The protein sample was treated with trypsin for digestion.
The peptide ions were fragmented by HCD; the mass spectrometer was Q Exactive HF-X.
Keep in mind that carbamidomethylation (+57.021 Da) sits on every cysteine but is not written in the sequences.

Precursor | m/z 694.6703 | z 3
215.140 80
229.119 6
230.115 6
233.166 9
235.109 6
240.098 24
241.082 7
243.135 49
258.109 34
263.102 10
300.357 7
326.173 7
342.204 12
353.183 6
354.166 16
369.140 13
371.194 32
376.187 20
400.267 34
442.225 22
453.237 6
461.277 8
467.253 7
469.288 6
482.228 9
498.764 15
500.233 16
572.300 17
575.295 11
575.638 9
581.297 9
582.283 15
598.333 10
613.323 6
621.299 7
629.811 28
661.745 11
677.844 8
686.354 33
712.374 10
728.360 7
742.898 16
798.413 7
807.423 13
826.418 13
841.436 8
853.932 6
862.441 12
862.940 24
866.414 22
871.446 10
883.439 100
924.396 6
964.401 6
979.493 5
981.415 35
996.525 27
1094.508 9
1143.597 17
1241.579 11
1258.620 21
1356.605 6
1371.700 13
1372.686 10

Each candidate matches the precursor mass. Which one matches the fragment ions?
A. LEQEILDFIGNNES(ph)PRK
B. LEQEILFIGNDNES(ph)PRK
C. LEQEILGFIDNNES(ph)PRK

Result: A, LEQEILDFIGNNES(ph)PRK. Looking at matched b and y ions, we get 12 for A, 6 for B and 7 for C.

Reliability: almost certain
Matched peaks: 215.140 a2, 229.119 internal LD, 230.115 internal EQ-CO, 235.109 internal DF-CO, 240.098 internal EQ-H2O, 243.135 b2, 258.109 internal EQ, 263.102 internal DF, 342.204 internal ILD, 353.183 b3-H2O, 354.166 b3-NH3, 371.194 b3, 376.187 internal LDF, 400.267 y3, 442.225 y8-H3PO4²⁺, 469.288 y4-H3PO4, 482.228 b4-H2O, 498.764 y9-H3PO4²⁺, 500.233 b4, 572.300 y10-H3PO4²⁺, 598.333 y5-H3PO4, 613.323 b5, 621.299 y10²⁺, 629.811 y11-H3PO4²⁺, 686.354 y12-H3PO4²⁺, 712.374 y6-H3PO4, 742.898 y13-H3PO4²⁺, 807.423 y14-H3PO4²⁺, 826.418 y7-H3PO4, 841.436 b7, 871.446 y15-H3PO4²⁺, 883.439 y8-H3PO4, 924.396 y7, 964.401 y8-NH3, 981.415 y8, 996.525 y9-H3PO4, 1094.508 y9, 1143.597 y10-H3PO4, 1241.579 y10, 1258.620 y11-H3PO4, 1356.605 y11, 1371.700 y12-H3PO4